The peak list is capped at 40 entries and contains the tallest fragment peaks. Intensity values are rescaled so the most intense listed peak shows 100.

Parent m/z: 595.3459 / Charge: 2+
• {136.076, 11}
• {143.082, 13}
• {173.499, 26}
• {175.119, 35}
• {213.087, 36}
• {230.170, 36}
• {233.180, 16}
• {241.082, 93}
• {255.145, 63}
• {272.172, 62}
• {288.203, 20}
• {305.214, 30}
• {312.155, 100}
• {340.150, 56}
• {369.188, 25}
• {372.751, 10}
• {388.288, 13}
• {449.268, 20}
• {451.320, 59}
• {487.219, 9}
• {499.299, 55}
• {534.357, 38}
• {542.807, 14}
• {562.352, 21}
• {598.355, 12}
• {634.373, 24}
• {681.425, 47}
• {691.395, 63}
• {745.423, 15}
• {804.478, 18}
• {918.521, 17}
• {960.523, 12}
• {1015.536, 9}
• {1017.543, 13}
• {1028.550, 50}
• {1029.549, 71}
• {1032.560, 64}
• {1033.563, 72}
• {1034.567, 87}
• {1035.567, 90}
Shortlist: {"(+304.21)-GSIEINPR": 0.99}
Chemical formula: C45[13C]7H89N13[15N]2O16
Precursor mass error: -1.2 ppm
Intensity explained: 29%
Cleavages seen: 6 of 7
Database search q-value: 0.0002
Protein's organism: Rattus norvegicus
Measured neutral mass: 1188.677 Da
Order not fixed by the main ion series: G1-S2
Identified fragments:
• {136.076, 11} "n/a"
• {143.082, 13} "n/a"
• {173.499, 26} "n/a"
• {175.119, 35} "y1+"
• {213.087, 36} "n/a"
• {230.170, 36} "n/a"
• {233.180, 16} "n/a"
• {241.082, 93} "n/a"
• {255.145, 63} "y2-NH3+"
• {272.172, 62} "y2+"
• {288.203, 20} "n/a"
• {305.214, 30} "cleaved tag"
• {312.155, 100} "n/a"
• {340.150, 56} "n/a"
• {369.188, 25} "y3-NH3+"
• {372.751, 10} "n/a"
• {388.288, 13} "n/a"
• {449.268, 20} "b2+"
• {451.320, 59} "n/a"
• {487.219, 9} "n/a"
• {499.299, 55} "y4+"
• {534.357, 38} "a3+"
• {542.807, 14} "n/a"
• {562.352, 21} "b3+"
• {598.355, 12} "n/a"
• {634.373, 24} "n/a"
• {681.425, 47} "n/a"
• {691.395, 63} "b4+"
• {745.423, 15} "n/a"
• {804.478, 18} "b5+"
• {918.521, 17} "b6+"
• {960.523, 12} "n/a"
• {1015.536, 9} "n/a"
• {1017.543, 13} "n/a"
• {1028.550, 50} "n/a"
• {1029.549, 71} "n/a"
• {1032.560, 64} "n/a"
• {1033.563, 72} "n/a"
• {1034.567, 87} "n/a"
• {1035.567, 90} "n/a"

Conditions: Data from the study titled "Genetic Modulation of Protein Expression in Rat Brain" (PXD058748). The sample was taken from Rattus norvegicus. Sample conditions: material: whole brain. Peptides were generated by digestion with trypsin. Instrument = Orbitrap Fusion; fragmentation = HCD.